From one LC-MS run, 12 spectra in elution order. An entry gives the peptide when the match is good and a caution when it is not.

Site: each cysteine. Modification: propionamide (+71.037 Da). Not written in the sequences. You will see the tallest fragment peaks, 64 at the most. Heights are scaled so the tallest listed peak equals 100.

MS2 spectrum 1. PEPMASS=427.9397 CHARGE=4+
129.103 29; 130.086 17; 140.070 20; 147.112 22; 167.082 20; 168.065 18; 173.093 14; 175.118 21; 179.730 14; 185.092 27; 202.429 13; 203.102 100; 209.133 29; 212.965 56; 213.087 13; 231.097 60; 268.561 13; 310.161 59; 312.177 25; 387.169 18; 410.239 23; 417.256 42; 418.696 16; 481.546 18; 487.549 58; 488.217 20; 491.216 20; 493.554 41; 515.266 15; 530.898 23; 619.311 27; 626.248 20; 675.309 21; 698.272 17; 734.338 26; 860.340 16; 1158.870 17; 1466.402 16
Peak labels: 129.103 = y1-H2O, 130.086 = y1-NH3, 147.112 = y1, 203.102 = a2, 209.133 = y3++, 213.087 = b2-H2O, 231.097 = b2, 310.161 = y5++, 417.256 = y3, 493.554 = y13+++, 515.266 = y4-NH3, 619.311 = y5, 675.309 = y12++, 734.338 = y6
Best candidate: TEEADRN(+0.98)GTDSDNRK - 75%; else other - 25%

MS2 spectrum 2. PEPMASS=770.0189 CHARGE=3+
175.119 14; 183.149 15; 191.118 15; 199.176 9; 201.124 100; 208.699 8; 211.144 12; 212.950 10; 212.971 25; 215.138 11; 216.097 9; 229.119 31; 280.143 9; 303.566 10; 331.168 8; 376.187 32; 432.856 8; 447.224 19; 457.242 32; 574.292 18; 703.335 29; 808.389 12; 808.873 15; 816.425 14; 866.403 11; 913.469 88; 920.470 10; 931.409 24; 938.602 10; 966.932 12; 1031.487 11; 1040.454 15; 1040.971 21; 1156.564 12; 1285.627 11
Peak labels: 175.119 = y1, 183.149 = PI-CO internal, 201.124 = a2, 211.144 = PI internal, 229.119 = b2, 376.187 = b3, 447.224 = b4, 457.242 = y8++, 574.292 = y5, 703.335 = y6, 808.389 = y14++, 816.425 = y7, 913.469 = y8, 931.409 = y16++, 966.932 = y17++, 1040.454 = y18++, 1156.564 = y10, 1285.627 = y11
Best candidate: DIFAMDDKSENEPIENE(+14.02)AAR - 80%; else other - 20%

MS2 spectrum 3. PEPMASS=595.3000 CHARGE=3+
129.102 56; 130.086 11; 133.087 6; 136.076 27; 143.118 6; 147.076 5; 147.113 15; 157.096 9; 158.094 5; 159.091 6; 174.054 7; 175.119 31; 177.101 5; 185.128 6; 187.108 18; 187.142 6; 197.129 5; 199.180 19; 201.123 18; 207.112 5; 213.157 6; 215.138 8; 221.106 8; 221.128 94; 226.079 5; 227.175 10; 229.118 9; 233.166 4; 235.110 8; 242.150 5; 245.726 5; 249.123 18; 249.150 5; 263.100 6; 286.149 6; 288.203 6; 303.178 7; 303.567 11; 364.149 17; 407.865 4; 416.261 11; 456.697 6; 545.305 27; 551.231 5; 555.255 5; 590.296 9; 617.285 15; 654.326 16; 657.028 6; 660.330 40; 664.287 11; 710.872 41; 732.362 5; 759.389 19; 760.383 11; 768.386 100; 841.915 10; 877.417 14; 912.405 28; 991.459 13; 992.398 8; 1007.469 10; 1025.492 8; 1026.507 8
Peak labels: 158.094 = y1-NH3, 175.119 = y1, 201.123 = DI-CO internal, 213.157 = IV internal, 221.128 = a2, 229.118 = DI internal, 242.150 = IQ internal, 249.123 = b2, 263.100 = FD internal, 286.149 = y2-NH3, 303.178 = y2, 364.149 = b3, 416.261 = y3, 545.305 = y4, 590.296 = y10++, 654.326 = y11++, 660.330 = y5, 710.872 = y12++, 759.389 = y6, 768.386 = y13++, 841.915 = y14++, 912.405 = b8, 1007.469 = b9-H2O, 1025.492 = b9
Best candidate: TFDIQLGDIVDEIQR, carrying a sodium ion in place of a proton (+21.982 Da) at an undetermined site - 90%

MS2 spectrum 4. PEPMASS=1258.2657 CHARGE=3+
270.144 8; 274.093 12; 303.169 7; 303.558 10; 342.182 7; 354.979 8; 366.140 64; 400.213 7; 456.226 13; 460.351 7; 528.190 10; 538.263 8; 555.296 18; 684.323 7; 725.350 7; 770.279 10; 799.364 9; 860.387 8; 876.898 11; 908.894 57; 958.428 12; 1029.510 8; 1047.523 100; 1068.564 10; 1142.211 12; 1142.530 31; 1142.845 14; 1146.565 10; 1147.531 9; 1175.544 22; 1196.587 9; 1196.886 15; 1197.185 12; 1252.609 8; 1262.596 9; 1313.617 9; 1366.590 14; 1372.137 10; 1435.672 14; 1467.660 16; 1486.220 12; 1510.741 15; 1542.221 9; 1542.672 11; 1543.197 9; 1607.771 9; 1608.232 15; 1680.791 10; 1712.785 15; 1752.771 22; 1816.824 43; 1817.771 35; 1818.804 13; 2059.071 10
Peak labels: 342.182 = PLM internal, 456.226 = PLMN internal, 555.296 = PLMNV internal, 860.387 = y16++, 876.898 = y17-CH4SO++, 908.894 = y17++, 958.428 = y18++, 1029.510 = y10-H2O, 1047.523 = y10, 1146.565 = b10, 1175.544 = y22++, 1313.617 = y24++, 1435.672 = y26++, 1467.660 = y14, 1542.221 = y28++, 1680.791 = y31-CH4SO++, 1712.785 = y31++, 1816.824 = y17
Best candidate: ALYPLMNVEDLYGTLYVPHDGTM(+15.99)DPAGTCTSLAR at M+1 - 85%; else other - 15%
PTMs: oxidation on M23 | Chemical formula: C165H255N41O54S3 | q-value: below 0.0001

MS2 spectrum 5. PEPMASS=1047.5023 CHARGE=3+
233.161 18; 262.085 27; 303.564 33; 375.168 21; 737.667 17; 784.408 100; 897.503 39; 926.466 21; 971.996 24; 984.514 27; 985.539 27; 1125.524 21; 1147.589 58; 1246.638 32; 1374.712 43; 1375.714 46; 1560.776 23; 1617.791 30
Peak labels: 262.085 = b2, 375.168 = b3, 784.408 = y6, 897.503 = y7, 971.996 = y17++, 984.514 = y8, 1147.589 = y9, 1246.638 = y10, 1374.712 = y12, 1375.714 = y12 M+1, 1560.776 = y13, 1617.791 = y14
Best candidate: M(+15.99)NLNDFISMDPEVGWGAVYSLPEFVHR at M+1 - 85%; else other - 15%
PTMs: oxidation on M1 | Chemical formula: C142H207N35O42S2 | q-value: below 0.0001

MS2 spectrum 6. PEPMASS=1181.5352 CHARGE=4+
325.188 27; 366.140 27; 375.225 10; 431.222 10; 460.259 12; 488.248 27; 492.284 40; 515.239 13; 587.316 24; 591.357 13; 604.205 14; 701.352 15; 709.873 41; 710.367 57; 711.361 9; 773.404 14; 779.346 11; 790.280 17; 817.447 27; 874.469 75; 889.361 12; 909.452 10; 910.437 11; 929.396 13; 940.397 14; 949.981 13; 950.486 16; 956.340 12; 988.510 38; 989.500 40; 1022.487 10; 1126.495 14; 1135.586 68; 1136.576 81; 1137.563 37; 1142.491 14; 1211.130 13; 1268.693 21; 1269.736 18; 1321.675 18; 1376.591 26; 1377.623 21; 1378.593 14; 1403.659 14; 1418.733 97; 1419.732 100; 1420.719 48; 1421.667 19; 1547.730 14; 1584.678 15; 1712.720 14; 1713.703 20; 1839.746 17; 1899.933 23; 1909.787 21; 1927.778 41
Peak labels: 325.188 = PNL internal, 488.248 = PNLY internal, 492.284 = y4, 515.239 = b4, 587.316 = PNLYV internal, 591.357 = y5, 701.352 = y13-NH3++, 709.873 = y13++, 817.447 = y7, 874.469 = y8, 988.510 = y9, 1126.495 = b19++, 1135.586 = y10, 1321.675 = y12, 1418.733 = y13, 1419.732 = y13 M+1, 1909.787 = b16-H2O, 1927.778 = b16
Best candidate: AWWANMFHFDNYEGSAPNLYVWNDMNEPSVFNGPEVTMLK at M+2 - 80%; else other - 20%

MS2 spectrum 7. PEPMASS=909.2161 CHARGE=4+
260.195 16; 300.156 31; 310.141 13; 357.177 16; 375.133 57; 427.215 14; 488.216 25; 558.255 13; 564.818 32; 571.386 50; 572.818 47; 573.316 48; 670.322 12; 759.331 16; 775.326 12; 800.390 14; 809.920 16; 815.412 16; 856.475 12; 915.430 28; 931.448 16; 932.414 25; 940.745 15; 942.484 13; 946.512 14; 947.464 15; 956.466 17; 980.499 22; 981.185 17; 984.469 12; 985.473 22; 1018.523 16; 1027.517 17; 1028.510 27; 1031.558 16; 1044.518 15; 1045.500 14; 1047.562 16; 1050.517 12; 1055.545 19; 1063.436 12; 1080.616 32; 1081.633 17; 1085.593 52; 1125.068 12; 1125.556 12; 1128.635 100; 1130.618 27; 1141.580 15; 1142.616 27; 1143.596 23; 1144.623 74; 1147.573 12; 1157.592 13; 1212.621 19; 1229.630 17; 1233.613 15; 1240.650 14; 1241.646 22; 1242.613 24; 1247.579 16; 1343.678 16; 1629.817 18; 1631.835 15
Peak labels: 260.195 = y2, 357.177 = DQL internal, 375.133 = b3, 427.215 = VPTE internal, 488.216 = b4, 571.386 = y5, 572.818 = y10++, 573.316 = y10++ M+1, 670.322 = b6-H2O, 815.412 = b14++, 932.414 = b8, 946.512 = y8, 1047.562 = y9, 1063.436 = b9, 1144.623 = y10, 1247.579 = b11, 1343.678 = b24++, 1629.817 = b14
Best candidate: MDQLSLEDMLAILRPSLTN(+0.98)MDVPTEVM(+15.99)PTIIK at M+2 - 60%; else MDQLSLEDMLAILRPSLTNMDVPTEVM(+15.99)PTIIK at M+3 - 30%

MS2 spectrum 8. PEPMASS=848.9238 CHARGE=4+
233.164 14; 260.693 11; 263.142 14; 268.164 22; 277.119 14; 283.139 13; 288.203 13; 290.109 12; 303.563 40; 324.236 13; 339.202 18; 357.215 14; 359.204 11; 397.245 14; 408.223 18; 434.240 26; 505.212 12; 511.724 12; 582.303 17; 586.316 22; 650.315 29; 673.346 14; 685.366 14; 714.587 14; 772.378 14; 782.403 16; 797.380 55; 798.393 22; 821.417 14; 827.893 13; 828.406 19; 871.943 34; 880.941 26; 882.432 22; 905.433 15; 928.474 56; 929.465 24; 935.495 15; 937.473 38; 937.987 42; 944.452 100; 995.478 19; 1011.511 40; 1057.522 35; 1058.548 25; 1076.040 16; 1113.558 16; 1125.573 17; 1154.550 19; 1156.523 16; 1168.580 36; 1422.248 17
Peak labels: 277.119 = FE internal, 434.240 = y3, 582.303 = b5, 650.315 = y5, 797.380 = y6, 828.406 = b16-H2O++, 871.943 = b17-H2O++, 880.941 = b17++, 928.474 = b18-H2O++, 937.473 = b18++, 944.452 = y7, 995.478 = b10, 1057.522 = y8, 1168.580 = y9-NH3
Best candidate: MTVIHGGADIPHPFSISLFEGQLFFTDWTK at M+1 - 75%; else MTVIHGGADIPHPFSISLFEGQ(+0.98)LFFTDWTK - 15%

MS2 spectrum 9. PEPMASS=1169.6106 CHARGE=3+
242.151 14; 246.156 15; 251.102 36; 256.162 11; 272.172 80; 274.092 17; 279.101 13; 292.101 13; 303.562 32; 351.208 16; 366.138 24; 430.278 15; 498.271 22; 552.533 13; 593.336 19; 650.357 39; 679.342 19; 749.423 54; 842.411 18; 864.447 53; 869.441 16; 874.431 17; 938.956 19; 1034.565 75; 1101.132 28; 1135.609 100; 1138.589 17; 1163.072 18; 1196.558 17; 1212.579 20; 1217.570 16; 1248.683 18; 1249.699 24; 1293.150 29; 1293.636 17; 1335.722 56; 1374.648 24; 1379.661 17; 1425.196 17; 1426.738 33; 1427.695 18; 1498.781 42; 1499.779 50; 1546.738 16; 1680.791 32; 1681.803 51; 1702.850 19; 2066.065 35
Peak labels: 246.156 = y2, 251.102 = YS internal, 256.162 = AIA internal, 430.278 = y4, 498.271 = b5-H2O, 593.336 = y5, 650.357 = y6, 679.342 = b6, 749.423 = y7, 842.411 = b7, 864.447 = y8, 1034.565 = y10, 1135.609 = y11, 1248.683 = y12, 1335.722 = y13, 1427.695 = b25++, 1498.781 = y14, 1499.779 = y14 M+1, 1546.738 = b13-H2O
Best candidate: FTGPLYYANKDFFLQSLYSLTGLDVGYAIAR at M+3 - 85%; else other - 15%
PTMs: none | Chemical formula: C167H243N37O46 | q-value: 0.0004

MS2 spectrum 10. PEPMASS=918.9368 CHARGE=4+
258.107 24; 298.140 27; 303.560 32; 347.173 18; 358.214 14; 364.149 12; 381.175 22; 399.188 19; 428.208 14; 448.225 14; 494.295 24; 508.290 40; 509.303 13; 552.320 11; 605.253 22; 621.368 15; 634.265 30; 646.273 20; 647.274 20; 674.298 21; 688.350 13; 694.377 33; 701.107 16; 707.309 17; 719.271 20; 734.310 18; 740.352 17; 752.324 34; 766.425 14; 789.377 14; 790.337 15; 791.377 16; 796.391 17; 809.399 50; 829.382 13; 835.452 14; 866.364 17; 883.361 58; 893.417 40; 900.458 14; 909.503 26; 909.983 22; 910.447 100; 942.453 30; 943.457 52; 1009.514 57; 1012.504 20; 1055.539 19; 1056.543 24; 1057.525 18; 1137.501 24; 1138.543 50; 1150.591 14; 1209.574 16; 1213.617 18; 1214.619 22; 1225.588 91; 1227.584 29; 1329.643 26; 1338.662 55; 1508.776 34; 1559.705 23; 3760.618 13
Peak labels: 258.107 = QE internal, 298.140 = PAE internal, 347.173 = b3, 364.149 = FSE internal, 399.188 = PAET internal, 494.295 = y4, 605.253 = b5, 694.377 = y6, 734.310 = b6-H2O, 752.324 = b6, 809.399 = y7, 883.361 = b7, 893.417 = y8-NH3, 910.447 = y8, 1009.514 = y9, 1225.588 = y11, 1338.662 = y12, 1508.776 = y14
Best candidate: AFQEEFMPAETFSEFLDAAGLLSEVTDAESFLK at M+3 - 90%
PTMs: none | Chemical formula: C167H245N35O56S | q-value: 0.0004

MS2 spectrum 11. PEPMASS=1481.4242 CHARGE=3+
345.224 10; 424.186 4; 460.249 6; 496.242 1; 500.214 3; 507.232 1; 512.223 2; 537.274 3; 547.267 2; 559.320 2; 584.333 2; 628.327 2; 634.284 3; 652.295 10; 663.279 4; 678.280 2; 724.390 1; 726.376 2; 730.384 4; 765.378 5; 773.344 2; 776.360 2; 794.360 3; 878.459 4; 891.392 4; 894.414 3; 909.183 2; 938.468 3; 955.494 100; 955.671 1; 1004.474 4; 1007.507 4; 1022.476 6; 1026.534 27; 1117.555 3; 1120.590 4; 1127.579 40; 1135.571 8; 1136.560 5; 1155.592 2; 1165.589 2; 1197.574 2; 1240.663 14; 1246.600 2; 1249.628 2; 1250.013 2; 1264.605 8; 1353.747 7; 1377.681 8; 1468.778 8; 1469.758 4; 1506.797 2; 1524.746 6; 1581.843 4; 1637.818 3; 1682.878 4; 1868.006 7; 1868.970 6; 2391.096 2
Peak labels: 345.224 = y3, 424.186 = PYY internal, 460.249 = y4, 500.214 = b4-H2O, 559.320 = y5, 652.295 = PYYLD internal, 663.279 = b5-H2O, 726.376 = y14-NH3++, 730.384 = y7, 765.378 = PYYLDL internal, 776.360 = b6-H2O, 794.360 = b6, 891.392 = b7-H2O, 938.468 = y9-NH3, 955.494 = y9, 1004.474 = b8-H2O, 1022.476 = b8, 1026.534 = y10, 1117.555 = b9-H2O, 1127.579 = y11, 1135.571 = b9, 1240.663 = y12, 1246.600 = b10-H2O, 1264.605 = b10, 1353.747 = y13, 1377.681 = b11, 1468.778 = y14, 1524.746 = b12, 1581.843 = y15, 1637.818 = b13, 1682.878 = y16, 1868.006 = y18
Best candidate: EQPYYLDLIELFLQSSYQTEIGQTLDLITAPQGNVDLGR at M+1 - 90%
PTMs: none | Chemical formula: C200H310N48O66 | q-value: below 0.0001

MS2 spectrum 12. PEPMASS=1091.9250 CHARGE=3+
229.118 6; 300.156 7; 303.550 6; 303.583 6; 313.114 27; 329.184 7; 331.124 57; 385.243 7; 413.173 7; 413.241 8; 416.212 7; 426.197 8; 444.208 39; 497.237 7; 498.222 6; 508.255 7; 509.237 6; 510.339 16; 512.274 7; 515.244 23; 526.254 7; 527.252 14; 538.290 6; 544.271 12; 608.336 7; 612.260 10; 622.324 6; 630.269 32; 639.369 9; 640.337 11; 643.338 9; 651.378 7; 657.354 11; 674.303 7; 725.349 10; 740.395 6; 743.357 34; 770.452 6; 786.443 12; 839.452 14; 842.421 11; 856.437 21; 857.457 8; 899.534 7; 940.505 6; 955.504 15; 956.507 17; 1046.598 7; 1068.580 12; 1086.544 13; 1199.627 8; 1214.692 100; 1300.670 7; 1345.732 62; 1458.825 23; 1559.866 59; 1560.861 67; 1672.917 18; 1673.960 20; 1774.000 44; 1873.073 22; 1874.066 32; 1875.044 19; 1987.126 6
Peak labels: 229.118 = DI internal, 300.156 = IAD internal, 313.114 = b3-H2O, 329.184 = SQI internal, 331.124 = b3, 413.241 = IADI internal, 416.212 = a4, 426.197 = b4-H2O, 444.208 = b4, 497.237 = b5-H2O, 498.222 = b5-NH3, 510.339 = y4, 515.244 = b5, 612.260 = b6-H2O, 630.269 = b6, 725.349 = b7-H2O, 743.357 = b7, 786.443 = y6, 856.437 = b8, 899.534 = y7, 1046.598 = y8, 1214.692 = y10, 1345.732 = y11, 1458.825 = y12, 1559.866 = y13, 1560.861 = y13 M+1, 1672.917 = y14, 1774.000 = y15, 1873.073 = y16, 1874.066 = y16 M+1
Best candidate: DSQIADILSTAGNIVTITIMPAFIFEHIIK at M+2 - 75%; else DSQIADILSTAGN(+0.98)IVTITIMPAFIFEHIIK at M+1 - 20%

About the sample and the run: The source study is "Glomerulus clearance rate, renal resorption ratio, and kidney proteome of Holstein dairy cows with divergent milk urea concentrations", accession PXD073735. This one is from Bos taurus. The digest was prepared with trypsin. The mass spectrometer was Q Exactive HF.